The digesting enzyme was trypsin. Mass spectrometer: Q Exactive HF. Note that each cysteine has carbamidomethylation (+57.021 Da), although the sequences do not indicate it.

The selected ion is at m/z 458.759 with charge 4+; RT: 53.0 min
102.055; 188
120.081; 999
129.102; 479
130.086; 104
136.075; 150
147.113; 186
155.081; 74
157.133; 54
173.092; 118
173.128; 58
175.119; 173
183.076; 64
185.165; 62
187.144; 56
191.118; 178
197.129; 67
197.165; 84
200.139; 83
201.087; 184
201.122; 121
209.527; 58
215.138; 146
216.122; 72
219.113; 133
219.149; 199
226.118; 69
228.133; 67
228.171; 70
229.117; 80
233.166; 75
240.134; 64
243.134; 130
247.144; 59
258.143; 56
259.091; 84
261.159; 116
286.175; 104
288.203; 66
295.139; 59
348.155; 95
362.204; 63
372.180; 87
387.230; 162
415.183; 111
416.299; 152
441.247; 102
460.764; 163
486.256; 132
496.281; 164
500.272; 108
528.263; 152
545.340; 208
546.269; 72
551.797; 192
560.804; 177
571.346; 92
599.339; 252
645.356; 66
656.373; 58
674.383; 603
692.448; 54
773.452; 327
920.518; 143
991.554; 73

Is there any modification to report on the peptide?
Yes. Mods: deamidation on Q11.

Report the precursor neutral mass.
Computed: 1831.007 Da. Method: (m/z − 1.00728) × 4.

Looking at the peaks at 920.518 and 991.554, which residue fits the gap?
The separation is 71.036, consistent with alanine (A) at residue mass 71.037.

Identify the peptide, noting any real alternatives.
VKEEIIEAFVQ(deam)ELRK (almost certain, 99%)

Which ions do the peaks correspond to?
102.055 (imm. E); 120.081 (imm. F); 129.102 (y1-18); 130.086 (y1-17); 147.113 (y1); 173.092 (int EA-28); 183.076 (int EA-18); 191.118 (int AF-28); 200.139 (y3-17^2); 201.087 (int EA); 201.122 (int VQ(deam)-28); 215.138 (int EI-28); 219.113 (int AF); 219.149 (int FV-28); 228.171 (b2); 229.117 (int VQ(deam)); 240.134 (int KE-18); 243.134 (int EI); 247.144 (int FV); 258.143 (int KE); 259.091 (int EE); 348.155 (int EAF); 387.230 (y6^2); 416.299 (y3); 460.764 (y7^2); 486.256 (b4); 496.281 (y8^2); 500.272 (int KEEI); 545.340 (y4); 551.797 (y9-18^2); 560.804 (y9^2); 571.346 (a5); 599.339 (b5); 656.373 (y5-18); 674.383 (y5); 773.452 (y6); 920.518 (y7); 991.554 (y8)